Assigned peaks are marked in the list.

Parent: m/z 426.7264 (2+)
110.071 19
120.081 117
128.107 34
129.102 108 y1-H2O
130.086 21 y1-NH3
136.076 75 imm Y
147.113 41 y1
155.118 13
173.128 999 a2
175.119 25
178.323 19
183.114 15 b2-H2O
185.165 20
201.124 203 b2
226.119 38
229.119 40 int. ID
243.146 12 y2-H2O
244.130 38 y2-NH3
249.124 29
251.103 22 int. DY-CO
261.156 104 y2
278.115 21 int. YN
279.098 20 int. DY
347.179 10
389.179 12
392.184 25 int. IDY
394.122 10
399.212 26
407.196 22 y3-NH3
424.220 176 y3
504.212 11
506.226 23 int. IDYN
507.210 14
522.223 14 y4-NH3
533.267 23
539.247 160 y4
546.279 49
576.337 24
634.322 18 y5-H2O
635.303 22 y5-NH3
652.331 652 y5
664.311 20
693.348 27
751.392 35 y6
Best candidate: TVIDYNK
Confidence: 0.99
Could also be: nothing close
PTMs: none | Calculated monoisotopic mass: 851.4389 Da | Error: -0.7 ppm | Explained intensity: 84% | Order taken from the database: none

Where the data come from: Species listed for the study: Yarrowia lipolytica and Rhodotorula toruloides. Experimental condition: strain: IFO0880; material: cells; method: label-free data-dependent acquisition, Orbitrap Fusion Lumos. Proteins were cut into peptides with trypsin. The fragmentation method was HCD.